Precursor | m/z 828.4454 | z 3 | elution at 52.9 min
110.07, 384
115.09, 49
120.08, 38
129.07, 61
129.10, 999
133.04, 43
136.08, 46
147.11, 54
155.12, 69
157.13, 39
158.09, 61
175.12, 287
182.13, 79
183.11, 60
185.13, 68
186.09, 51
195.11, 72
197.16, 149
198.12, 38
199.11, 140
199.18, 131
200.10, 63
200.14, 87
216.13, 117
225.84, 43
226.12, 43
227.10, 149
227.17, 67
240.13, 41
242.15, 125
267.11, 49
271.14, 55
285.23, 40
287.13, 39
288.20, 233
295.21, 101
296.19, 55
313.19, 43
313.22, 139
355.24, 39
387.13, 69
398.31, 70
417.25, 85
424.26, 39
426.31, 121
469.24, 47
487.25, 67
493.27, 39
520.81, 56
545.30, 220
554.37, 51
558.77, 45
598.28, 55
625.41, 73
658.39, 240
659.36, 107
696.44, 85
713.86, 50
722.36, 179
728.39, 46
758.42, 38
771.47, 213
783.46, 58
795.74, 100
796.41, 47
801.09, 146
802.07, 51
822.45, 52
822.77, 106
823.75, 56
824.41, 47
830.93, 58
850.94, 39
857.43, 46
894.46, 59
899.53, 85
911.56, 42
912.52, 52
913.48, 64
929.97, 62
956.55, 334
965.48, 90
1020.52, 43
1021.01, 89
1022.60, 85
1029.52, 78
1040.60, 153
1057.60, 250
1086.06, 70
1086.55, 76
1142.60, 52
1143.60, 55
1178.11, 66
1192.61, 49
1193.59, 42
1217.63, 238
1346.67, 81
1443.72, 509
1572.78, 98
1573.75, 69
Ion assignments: 175.12 (y1) | 288.20 (y2) | 417.25 (y3) | 545.30 (y4) | 658.39 (y5) | 771.47 (y6) | 899.53 (y7) | 956.55 (y8) | 1057.60 (y9) | 1217.63 (y10) | 1346.67 (y11) | 1443.72 (y12) | 722.36 (y12++) | 1572.78 (y13) | 850.94 (y14++) | 894.46 (y15++) | 929.97 (y16++) | 965.48 (y17++) | 1029.52 (y18++) | 1086.06 (y19++) | 1142.60 (y20++) | 1178.11 (y21++) | 200.14 (b2) | 313.22 (b3) | 426.31 (b4) | 554.37 (b5) | 625.41 (b6) | 696.44 (b7) | 783.46 (b8) | 911.56 (b9) | 1040.60 (b10) | 520.81 (b10++) | 713.86 (b13++) | 913.48 (b17++) | 158.09 (y1-NH3) | 1020.52 (y18-H2O++) | 1021.01 (y18-NH3++) | 182.13 (b2-H2O) | 183.11 (b2-NH3) | 295.21 (b3-H2O) | 296.19 (b3-NH3) | 1022.60 (b10-H2O) | 285.23 (a3) | 398.31 (a4) | 822.45 (parent-H2O+++) | 822.77 (parent-NH3+++) | 157.13 (internal-AL-CO) | 185.13 (internal-AL) | 186.09 (internal-GQ) | 198.12 (internal-SK-H2O) | 199.11 (internal-EP-CO) | 199.18 (internal-LL-CO) | 200.10 (internal-QA) | 216.13 (internal-SK) | 227.10 (internal-EP) | 227.17 (internal-LL) | 242.15 (internal-LQ) | 271.14 (internal-QAA) | 287.13 (internal-TGQ) | 313.19 (internal-LQA) | 387.13 (internal-PEC[Carbamidomethyl]) | 133.04 (C(cam) immonium)
Rank 1: KALLQAASKEPEC[Carbamidomethyl]TGQLIQELR
Assignment confidence: 99%
Error: -2.8 ppm; Cleavages seen: 21 of 21; From protein: INO80 complex subunit D (INO80D, Q53TQ3); Taxon: Homo sapiens; Order not fixed by the main ion series: none

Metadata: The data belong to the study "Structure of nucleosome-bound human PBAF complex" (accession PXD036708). Taxon: Homo sapiens. enzyme=trypsin. For these measurements the instrument was Q Exactive and fragmentation was done by HCD.